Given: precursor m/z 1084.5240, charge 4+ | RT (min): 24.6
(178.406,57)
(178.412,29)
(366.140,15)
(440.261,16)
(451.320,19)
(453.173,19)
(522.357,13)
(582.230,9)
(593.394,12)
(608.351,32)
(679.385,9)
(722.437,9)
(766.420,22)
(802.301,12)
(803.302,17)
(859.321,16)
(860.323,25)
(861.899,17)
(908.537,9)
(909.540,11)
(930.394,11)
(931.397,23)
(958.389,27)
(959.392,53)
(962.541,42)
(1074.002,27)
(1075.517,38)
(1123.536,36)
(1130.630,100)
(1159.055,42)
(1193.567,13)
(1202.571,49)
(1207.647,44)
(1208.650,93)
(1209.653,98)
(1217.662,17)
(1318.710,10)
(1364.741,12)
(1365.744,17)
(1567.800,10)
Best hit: [TMTpro]-TLC[Carbamidomethyl]EEEEEGQGRPQQAVASPSNAEDTSPAPVSAPAPPAR (fairly high)
Modified residues: a TMTpro tag on the N-terminus and carbamidomethylation on C3
Calculated mass: 4334.0682 Da
Mass error: -0.3 ppm
Intensity explained: 37%
Cleavages seen: 12 of 38
Source protein: EH domain-binding protein 1-like protein 1 (EHBP1L1, Q8N3D4)
Assigned peaks: y12 1130.630, b19++ 1202.571, b18++ 1159.055, y10 962.541, b17++ 1123.536, y6 608.351, b16++ 1074.002, y8 766.420, y13 1217.662, b12++ 861.899, y4 440.261, b19-H2O++ 1193.567, y14 1318.710

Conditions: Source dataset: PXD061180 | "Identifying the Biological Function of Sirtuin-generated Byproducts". The sample under study is from Homo sapiens. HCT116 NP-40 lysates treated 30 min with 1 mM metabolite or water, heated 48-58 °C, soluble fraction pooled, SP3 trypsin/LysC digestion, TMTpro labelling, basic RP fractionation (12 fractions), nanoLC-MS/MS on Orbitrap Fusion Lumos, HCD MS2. The protein sample was treated with trypsin for digestion. Measured on Orbitrap Fusion Lumos (HCD).